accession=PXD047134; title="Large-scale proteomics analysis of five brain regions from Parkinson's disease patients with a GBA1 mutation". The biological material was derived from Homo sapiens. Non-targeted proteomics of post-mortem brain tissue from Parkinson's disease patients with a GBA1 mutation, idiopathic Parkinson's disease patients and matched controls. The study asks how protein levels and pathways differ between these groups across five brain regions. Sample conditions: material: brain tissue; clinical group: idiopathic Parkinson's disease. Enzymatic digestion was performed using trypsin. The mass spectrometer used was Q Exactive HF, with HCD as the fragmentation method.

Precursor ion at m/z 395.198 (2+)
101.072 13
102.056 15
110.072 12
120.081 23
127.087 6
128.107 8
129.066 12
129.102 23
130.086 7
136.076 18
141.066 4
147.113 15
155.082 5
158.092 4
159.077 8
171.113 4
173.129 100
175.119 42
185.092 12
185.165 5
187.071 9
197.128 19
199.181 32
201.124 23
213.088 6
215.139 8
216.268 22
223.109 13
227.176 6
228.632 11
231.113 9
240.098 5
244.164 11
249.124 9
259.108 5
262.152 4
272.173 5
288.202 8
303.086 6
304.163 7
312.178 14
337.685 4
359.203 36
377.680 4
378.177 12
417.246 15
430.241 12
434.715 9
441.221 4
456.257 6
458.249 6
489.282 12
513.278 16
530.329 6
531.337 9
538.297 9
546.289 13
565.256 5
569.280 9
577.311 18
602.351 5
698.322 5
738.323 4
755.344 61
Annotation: 175.119: y1, 262.152: y2, 359.203: y3, 456.257: y4, 228.632: y4 2+, 513.278: y5, 158.092: y1-NH3, 259.108: b2-H2O, 102.056: a1, 249.124: a2, 120.081: immonium F
Plausible peptides:
1) EFGPPSR - 0.55
2) DPFAPSR - 0.30
More than one peptide fits the precursor and some of the fragments.
Observed mass: 788.381 Da
Probable co-eluting peptide: TVIIGEQEHR (3+), giving 201.124: b2, 312.178: y2, 441.221: y3, 569.280: y4, 698.322: y5, 755.344: y6